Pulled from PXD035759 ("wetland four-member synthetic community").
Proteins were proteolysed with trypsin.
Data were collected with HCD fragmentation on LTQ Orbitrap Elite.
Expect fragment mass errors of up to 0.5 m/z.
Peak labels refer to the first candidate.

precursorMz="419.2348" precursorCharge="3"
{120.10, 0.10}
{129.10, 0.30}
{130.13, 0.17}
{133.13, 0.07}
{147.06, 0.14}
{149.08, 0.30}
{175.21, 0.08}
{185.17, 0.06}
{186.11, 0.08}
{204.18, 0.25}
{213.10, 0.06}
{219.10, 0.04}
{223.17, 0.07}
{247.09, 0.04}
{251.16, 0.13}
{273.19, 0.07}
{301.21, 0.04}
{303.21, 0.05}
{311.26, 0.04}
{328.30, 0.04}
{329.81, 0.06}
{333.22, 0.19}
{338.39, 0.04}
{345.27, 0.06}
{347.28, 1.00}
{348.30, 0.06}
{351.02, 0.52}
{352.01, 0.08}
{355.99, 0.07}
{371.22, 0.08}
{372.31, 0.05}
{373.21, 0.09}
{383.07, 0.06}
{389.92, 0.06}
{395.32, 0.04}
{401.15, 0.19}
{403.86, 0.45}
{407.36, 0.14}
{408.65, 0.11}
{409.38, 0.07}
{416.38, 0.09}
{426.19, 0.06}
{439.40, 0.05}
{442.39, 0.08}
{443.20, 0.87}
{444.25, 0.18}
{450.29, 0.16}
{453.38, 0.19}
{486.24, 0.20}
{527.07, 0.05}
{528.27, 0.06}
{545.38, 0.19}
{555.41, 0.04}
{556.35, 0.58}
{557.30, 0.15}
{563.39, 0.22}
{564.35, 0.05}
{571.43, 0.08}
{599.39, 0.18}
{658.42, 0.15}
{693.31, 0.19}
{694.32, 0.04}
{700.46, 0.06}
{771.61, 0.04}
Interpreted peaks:
- 147.06: y1 +K
- 204.18: y2 +G
- 450.29: y4 +VF
- 563.39: y5 +L
- 700.46: y6 +H
- 351.02: y6++
- 407.36: y7++ +L
- 328.30: b3 +RGN
- 443.20: b4 +D
- 556.35: b5 +L
- 693.31: b6 +H
- 347.28: b6++
- 403.86: b7++ +L
- 453.38: b8++ +V
- 555.41: b10++ +FG
- 333.22: y3-H2O
- 426.19: b4-NH3
- 129.10: a1 or y1-H2O
- 120.10: imm(F)
- 444.25: b4 isotope
- 557.30: b5 isotope
- 564.35: y5 isotope
- 694.32: b6 isotope
ID: RGNDLHLVFGK
Reliability: 0.99
Modifications: none; Chemical formula: C56H90N18O15; Monoisotopic mass: 1254.6833 Da; Precursor mass error: -0.6 ppm; Taxon: Ruminiclostridium cellulolyticum